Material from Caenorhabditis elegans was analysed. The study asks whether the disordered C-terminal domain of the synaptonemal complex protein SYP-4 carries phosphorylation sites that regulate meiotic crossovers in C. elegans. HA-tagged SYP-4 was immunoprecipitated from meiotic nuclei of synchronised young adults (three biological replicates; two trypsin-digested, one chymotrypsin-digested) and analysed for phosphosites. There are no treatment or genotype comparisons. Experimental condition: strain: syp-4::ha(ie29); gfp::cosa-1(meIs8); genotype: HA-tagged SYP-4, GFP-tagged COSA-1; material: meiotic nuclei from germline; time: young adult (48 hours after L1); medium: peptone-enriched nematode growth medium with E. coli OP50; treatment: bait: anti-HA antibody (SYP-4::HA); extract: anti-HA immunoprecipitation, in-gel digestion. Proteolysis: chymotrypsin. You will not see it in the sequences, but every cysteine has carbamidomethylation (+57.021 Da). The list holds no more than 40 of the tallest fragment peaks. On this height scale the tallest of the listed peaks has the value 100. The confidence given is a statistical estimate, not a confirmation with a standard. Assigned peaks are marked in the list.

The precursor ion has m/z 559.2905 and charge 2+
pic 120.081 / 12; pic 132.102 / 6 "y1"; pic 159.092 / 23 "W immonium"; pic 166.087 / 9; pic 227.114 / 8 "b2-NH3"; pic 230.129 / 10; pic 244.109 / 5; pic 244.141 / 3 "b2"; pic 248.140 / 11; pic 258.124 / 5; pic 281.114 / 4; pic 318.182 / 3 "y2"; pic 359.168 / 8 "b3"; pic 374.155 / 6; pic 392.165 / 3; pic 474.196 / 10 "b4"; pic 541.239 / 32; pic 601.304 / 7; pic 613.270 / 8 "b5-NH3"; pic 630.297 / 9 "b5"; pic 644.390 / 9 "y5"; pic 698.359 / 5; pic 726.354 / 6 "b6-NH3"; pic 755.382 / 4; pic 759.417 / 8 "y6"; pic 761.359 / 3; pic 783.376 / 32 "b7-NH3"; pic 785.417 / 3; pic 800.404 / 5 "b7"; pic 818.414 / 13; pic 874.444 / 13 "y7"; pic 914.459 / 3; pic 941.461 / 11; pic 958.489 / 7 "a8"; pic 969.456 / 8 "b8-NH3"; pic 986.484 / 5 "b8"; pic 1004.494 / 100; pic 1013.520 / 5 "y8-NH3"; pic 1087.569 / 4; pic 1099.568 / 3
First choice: SRDDRLGWL
Confidence: 99%
Not ruled out: none found
Elemental formula: C48H76N16O15
Matched intensity: 41%
Bonds covered: 6 of 8
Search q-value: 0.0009
Residues the ladder does not order: S1-R2, L6-G7